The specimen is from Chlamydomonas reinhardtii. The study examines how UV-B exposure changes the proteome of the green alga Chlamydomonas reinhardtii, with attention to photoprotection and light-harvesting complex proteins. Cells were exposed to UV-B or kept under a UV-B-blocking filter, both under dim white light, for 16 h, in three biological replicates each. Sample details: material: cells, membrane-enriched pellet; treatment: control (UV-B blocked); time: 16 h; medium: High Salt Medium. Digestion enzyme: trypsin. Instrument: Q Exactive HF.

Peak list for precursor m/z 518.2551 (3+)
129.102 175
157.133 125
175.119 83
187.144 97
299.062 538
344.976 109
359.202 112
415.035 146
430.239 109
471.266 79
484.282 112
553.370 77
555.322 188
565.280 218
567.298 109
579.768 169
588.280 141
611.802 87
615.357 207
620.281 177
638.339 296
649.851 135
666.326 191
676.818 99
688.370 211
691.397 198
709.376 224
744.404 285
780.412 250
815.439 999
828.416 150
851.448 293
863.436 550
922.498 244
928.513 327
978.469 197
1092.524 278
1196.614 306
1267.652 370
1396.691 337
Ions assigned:
- y1-H2O, 129.102
- y11-CH4SO++, 588.280
- y11++, 620.281
- y12++, 676.818
- y6, 691.397
- y8, 863.436
- y9, 978.469
- y10, 1092.524
Ranking:
* VTIM(ox)NDGDSDKLTK - 90%
Mods: oxidation on M4 | Calculated mass: 1551.7450 Da | Bonds covered: 6 of 13 | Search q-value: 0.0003